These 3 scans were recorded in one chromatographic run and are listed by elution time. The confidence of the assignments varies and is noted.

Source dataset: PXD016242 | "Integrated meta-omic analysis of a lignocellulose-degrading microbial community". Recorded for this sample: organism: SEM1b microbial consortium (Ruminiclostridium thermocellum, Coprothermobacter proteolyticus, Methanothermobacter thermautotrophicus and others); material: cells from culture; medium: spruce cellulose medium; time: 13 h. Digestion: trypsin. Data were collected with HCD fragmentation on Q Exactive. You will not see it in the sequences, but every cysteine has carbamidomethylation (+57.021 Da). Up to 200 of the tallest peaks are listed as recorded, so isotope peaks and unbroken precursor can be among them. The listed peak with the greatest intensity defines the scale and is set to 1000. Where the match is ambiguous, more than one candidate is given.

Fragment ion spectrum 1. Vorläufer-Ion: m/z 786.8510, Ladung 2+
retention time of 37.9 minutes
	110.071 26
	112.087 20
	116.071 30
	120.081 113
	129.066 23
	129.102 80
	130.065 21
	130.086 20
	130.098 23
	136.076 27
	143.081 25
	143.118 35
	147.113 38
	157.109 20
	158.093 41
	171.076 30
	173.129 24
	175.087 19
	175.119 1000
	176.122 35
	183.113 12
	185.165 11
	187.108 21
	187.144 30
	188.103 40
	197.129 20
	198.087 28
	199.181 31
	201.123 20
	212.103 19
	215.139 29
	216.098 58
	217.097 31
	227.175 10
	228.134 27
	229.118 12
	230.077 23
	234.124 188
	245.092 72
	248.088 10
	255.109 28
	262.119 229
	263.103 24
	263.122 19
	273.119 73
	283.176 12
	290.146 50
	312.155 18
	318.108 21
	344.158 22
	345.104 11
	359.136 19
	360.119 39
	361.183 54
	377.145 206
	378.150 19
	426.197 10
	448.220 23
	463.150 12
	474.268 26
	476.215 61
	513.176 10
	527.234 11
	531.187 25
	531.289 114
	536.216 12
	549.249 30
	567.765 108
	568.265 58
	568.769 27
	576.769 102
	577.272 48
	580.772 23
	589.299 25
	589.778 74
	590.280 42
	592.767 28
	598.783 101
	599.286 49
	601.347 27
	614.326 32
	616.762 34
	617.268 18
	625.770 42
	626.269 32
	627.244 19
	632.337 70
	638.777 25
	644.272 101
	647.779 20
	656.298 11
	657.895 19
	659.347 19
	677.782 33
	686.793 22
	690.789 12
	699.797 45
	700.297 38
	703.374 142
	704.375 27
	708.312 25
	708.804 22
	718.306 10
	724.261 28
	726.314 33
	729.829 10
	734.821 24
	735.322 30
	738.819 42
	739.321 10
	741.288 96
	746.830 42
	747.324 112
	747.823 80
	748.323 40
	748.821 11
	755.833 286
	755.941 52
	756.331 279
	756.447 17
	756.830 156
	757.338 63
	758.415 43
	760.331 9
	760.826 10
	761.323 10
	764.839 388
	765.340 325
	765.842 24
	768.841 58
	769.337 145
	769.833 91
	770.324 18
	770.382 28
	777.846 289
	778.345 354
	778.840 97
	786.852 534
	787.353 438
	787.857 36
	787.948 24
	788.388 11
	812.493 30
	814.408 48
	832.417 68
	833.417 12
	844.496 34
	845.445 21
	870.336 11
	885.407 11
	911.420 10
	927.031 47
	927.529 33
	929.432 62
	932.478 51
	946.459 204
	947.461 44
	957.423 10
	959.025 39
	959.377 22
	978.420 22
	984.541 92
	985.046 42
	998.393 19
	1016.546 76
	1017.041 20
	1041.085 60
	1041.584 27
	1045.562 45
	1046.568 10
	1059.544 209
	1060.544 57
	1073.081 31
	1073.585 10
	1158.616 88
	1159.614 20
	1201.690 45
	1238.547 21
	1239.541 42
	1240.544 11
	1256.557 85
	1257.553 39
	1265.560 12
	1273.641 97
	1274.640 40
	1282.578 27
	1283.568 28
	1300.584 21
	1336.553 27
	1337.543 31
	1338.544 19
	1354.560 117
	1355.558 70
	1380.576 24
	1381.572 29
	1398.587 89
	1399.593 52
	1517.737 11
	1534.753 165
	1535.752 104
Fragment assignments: nothing assigned
Rank 1: no confident match

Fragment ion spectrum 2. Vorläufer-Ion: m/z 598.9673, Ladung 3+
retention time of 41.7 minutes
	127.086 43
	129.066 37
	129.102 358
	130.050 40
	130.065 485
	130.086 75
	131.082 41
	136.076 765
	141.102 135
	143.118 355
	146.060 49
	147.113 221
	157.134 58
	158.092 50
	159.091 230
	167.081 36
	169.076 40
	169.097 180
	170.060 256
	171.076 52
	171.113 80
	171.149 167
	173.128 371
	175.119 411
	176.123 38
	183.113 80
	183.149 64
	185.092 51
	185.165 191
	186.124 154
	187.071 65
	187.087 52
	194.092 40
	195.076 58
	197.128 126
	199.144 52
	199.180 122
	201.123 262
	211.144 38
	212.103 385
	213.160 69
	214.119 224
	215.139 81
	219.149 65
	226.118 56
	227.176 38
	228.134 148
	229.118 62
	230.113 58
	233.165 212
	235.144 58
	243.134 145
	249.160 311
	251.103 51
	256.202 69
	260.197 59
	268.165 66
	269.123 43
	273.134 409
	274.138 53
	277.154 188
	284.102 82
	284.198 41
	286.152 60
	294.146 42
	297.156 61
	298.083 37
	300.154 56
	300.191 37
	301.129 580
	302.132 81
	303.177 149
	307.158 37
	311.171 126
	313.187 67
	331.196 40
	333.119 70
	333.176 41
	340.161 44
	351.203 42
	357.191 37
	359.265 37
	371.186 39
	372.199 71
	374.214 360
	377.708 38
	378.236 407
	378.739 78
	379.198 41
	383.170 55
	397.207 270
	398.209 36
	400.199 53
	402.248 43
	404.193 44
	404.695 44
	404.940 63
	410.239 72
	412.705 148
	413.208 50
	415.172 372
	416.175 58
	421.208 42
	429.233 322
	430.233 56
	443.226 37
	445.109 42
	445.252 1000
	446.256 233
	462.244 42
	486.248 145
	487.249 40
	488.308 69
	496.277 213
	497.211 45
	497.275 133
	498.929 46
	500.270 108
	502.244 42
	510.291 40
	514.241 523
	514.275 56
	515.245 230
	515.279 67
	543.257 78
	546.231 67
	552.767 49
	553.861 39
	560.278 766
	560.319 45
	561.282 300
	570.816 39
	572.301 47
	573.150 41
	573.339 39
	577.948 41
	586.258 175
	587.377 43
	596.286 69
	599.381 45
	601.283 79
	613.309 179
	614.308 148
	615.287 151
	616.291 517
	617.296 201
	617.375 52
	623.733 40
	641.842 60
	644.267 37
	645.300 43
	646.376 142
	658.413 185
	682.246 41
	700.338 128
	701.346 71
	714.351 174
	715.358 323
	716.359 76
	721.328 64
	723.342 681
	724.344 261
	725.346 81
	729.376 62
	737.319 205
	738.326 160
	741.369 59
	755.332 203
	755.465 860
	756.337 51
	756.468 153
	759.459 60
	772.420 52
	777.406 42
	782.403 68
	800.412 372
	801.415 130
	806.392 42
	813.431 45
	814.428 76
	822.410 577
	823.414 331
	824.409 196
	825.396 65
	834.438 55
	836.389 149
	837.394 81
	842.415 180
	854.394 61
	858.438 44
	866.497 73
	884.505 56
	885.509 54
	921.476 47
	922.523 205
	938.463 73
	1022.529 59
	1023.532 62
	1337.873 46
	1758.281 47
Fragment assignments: nothing assigned
Rank 1: no reliable match

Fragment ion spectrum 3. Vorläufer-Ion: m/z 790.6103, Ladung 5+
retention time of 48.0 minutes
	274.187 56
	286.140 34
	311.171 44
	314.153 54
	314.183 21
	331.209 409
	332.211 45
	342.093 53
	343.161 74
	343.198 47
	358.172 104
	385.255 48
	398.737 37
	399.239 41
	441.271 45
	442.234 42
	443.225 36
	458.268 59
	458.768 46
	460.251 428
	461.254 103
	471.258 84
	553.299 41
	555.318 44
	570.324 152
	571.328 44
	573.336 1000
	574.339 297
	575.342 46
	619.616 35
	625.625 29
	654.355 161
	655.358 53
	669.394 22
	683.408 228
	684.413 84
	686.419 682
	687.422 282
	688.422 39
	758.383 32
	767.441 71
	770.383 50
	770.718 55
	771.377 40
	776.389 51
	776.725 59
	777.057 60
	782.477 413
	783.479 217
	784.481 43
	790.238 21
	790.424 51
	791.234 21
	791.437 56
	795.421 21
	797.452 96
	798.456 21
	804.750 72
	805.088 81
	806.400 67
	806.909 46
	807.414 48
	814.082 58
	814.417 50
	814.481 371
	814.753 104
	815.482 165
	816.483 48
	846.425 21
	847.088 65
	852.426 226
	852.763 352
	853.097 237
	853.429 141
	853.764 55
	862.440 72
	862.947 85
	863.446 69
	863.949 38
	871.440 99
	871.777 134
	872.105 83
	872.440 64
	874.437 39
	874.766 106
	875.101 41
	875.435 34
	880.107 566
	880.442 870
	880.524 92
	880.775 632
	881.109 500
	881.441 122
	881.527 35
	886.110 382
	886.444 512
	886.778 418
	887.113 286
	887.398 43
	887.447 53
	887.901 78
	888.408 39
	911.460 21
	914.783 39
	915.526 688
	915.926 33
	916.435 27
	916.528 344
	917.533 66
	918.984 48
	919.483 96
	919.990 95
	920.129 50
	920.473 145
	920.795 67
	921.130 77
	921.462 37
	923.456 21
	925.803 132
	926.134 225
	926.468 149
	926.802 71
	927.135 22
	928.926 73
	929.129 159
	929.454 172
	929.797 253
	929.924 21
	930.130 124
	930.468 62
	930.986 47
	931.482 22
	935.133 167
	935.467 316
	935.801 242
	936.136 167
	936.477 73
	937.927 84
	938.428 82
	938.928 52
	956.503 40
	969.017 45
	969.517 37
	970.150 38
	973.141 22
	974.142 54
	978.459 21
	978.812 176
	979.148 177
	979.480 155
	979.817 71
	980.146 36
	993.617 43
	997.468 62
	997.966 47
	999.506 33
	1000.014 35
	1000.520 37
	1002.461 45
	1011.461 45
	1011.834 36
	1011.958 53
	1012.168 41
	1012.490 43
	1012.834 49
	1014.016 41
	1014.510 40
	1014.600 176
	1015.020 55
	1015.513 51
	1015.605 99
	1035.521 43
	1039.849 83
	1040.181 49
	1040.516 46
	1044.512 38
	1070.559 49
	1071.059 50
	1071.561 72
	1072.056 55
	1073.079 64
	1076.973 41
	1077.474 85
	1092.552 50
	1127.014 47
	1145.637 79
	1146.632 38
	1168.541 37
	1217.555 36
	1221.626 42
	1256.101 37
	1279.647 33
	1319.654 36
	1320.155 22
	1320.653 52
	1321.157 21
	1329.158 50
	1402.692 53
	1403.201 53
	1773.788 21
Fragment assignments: y2 at 274.187 | y3 at 331.209 | y4 at 460.251 | y5 at 573.336 | y6 at 686.419 | y7 at 814.481 | y8 at 915.526 | y8(2+) at 458.268 | y9 at 1014.600 | y10 at 1145.637 | y24(2+) at 1319.654 | y24(3+) at 880.107 | b3 at 358.172 | b4 at 471.258 | b5 at 570.324 | b6 at 683.408 | b7 at 782.477 | b16(2+) at 874.437 | b17(2+) at 930.986 | b18(2+) at 999.506 | b22(3+) at 776.389 | b23(3+) at 814.082 | b24(3+) at 852.426 | b25(3+) at 886.110 | b26(3+) at 935.133 | b27(3+) at 978.812 | b28(3+) at 1011.834 | y3-NH3 at 314.183 | y4-NH3 at 443.225 | y6-NH3 at 669.394 | y7-NH3 at 797.452 | y7-H2O(2+) at 398.737 | y19-H2O(2+) at 1035.521 | y20-NH3(2+) at 1092.552 | b5-NH3 at 553.299 | int. GLD at 286.140 | int. NDI at 343.161 | int. TQI at 343.198 | int. DIVL at 441.271 | y3 isotope at 332.211 | y7-H2O(2+) isotope at 399.239 | y8(2+) isotope at 458.768 | y4 isotope at 461.254 | b5 isotope at 571.328 | y5 isotope at 574.339 | y5 2nd isotope at 575.342 | b6 isotope at 684.413 | y6 isotope at 687.422 | y6 2nd isotope at 688.422 | b22(3+) isotope at 776.725 | b22(3+) 2nd isotope at 777.057 | b7 isotope at 783.479 | b7 2nd isotope at 784.481 | y7-NH3 isotope at 798.456 | b23(3+) isotope at 814.417 | b23(3+) 2nd isotope at 814.753 | y7 isotope at 815.482 | y7 2nd isotope at 816.483 | b24(3+) isotope at 852.763 | b24(3+) 2nd isotope at 853.097 | b24(3+) 3rd isotope at 853.429 | y24(3+) isotope at 880.442 | y24(3+) 2nd isotope at 880.775 | y24(3+) 3rd isotope at 881.109 | b25(3+) isotope at 886.444 | b25(3+) 2nd isotope at 886.778 | b25(3+) 3rd isotope at 887.113 | y8 isotope at 916.528 | y8 2nd isotope at 917.533 | b17(2+) isotope at 931.482 | b26(3+) isotope at 935.467 | b26(3+) 2nd isotope at 935.801 | b26(3+) 3rd isotope at 936.136 | b27(3+) isotope at 979.148 | b27(3+) 2nd isotope at 979.480 | b27(3+) 3rd isotope at 979.817 | b18(2+) isotope at 1000.014 | b18(2+) 2nd isotope at 1000.520 | b28(3+) isotope at 1012.168 | y9 isotope at 1015.605 | y10 isotope at 1146.632 | y24(2+) isotope at 1320.155 | y24(2+) 2nd isotope at 1320.653 | y24(2+) 3rd isotope at 1321.157
Rank 1: KNDIVLVPIGCTENHGLHANSGLDTFMVTQILEGVR with an M+1 precursor
ID confidence: possible, 55%
Could also be: KNDIVLVPIGCTENHGLHAN[Deamidated]SGLDTFMVTQILEGVR (unlikely, 30%); KNDIVLVPIGCTEN[Deamidated]HGLHANSGLDTFMVTQILEGVR (unlikely, 10%)